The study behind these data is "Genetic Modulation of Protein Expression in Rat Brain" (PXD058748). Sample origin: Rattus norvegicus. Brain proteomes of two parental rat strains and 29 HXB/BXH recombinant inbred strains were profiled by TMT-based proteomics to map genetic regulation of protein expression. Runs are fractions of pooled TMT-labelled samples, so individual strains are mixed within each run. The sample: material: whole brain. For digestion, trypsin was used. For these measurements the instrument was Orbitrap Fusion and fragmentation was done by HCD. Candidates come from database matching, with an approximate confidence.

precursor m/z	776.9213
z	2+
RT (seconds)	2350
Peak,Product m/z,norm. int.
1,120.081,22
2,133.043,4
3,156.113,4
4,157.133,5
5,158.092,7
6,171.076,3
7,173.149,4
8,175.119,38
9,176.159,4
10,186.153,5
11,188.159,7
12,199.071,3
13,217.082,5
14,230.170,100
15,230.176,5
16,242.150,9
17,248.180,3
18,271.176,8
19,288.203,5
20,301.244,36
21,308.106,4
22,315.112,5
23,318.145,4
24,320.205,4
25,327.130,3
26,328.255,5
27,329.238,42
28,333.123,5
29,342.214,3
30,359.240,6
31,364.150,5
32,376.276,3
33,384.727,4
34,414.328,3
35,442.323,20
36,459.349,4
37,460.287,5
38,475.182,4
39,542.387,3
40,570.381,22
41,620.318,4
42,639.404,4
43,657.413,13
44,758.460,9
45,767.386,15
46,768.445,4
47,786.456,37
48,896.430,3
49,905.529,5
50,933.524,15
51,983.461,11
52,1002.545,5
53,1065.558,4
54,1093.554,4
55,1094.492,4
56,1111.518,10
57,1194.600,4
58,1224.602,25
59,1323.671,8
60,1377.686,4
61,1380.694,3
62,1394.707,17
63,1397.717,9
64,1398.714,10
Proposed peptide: [+229.1629]-VLQSEFC[+57.0215]TAIR
Conf.: 99%
Chemical formula: C65[13C]4H114N17[15N]O20S
Precursor error: -0.1 ppm
Matched intensity: 81%
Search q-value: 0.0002
Measured neutral mass: 1551.828 Da
Order not fixed by the main ion series: none
Labelled peaks:
immonium F: 120.081
immonium C(cam): 133.043
y1-NH3: 158.092
y1: 175.119
internal SE-H2O: 199.071
internal SE: 217.082
cleaved tag: 230.170
internal LQ: 242.150
y2-NH3: 271.176
y2: 288.203
a1: 301.244
internal FC[+57.0215]: 308.106
internal C[+57.0215]TA-H2O: 315.112
b1: 329.238
internal C[+57.0215]TA: 333.123
y3-NH3: 342.214
y3: 359.240
internal SEF: 364.150
a2: 414.328
b2: 442.323
y4: 460.287
a3: 542.387
b3: 570.381
y5: 620.318
b4-H2O: 639.404
b4: 657.413
a5: 758.460
y6: 767.386
b5-H2O: 768.445
b5: 786.456
y7: 896.430
a6: 905.529
b6: 933.524
y8: 983.461
a7: 1065.558
b7: 1093.554
y9-NH3: 1094.492
y9: 1111.518
b8: 1194.600
y10: 1224.602